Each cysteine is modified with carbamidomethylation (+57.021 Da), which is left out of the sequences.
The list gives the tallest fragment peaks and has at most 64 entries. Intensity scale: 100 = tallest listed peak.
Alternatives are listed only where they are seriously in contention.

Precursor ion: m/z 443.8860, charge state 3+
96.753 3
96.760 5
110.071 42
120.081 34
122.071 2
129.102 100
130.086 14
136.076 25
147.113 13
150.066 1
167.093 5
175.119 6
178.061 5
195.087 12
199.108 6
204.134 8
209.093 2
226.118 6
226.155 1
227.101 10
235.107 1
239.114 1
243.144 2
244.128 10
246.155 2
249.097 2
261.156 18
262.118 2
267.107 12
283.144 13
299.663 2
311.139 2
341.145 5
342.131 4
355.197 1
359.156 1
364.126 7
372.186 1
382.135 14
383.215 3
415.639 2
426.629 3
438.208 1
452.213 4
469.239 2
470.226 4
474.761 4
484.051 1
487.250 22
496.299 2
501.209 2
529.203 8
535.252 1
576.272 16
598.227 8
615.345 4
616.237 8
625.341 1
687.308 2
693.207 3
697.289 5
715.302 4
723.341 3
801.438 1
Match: HEDFSVKPENK
Match confidence: 99%
Modified residues: none | Chemical formula: C58H88N16O20 | Calculated mass: 1328.6361 Da | Mass error: +0.1 ppm | Matched intensity: 73% | Bond coverage: 8 of 10 | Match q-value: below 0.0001 | Precursor neutral mass: 1328.636 Da
Fragment matches:
* 129.102 = y1-H2O
* 110.071 = immonium H
* 120.081 = immonium F
* 487.250 = y4
* 261.156 = y2
* 382.135 = b3
* 130.086 = y1-NH3
* 147.113 = y1
* 267.107 = b2
* 244.128 = y4++
* 227.101 = int PE
* 616.237 = b5
* 529.203 = b4
* 598.227 = b5-H2O
* 364.126 = b3-H2O
* 199.108 = int PE-CO
* 341.145 = int PEN
* 697.289 = b6-H2O
* 615.345 = y5
* 470.226 = y4-NH3
* 474.761 = y8++
* 715.302 = b6
* 469.239 = y4-H2O
* 249.097 = b2-H2O
* 501.209 = a4
* 209.093 = int PE-H2O
* 299.663 = y5-NH3++
* 687.308 = a6
* 243.144 = y2-H2O
* 226.155 = int KP
* 239.114 = a2
* 438.208 = p-NH3+++
* 355.197 = int KPE
* 535.252 = b9++
* 801.438 = y7
* 235.107 = int FS
* 372.186 = y3-H2O

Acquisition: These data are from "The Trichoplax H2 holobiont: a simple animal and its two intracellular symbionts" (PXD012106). The sample comes from Trichoplax sp. H2. Sample conditions: material: whole animals. Proteolytic enzyme: trypsin. Acquisition: HCD on Q Exactive.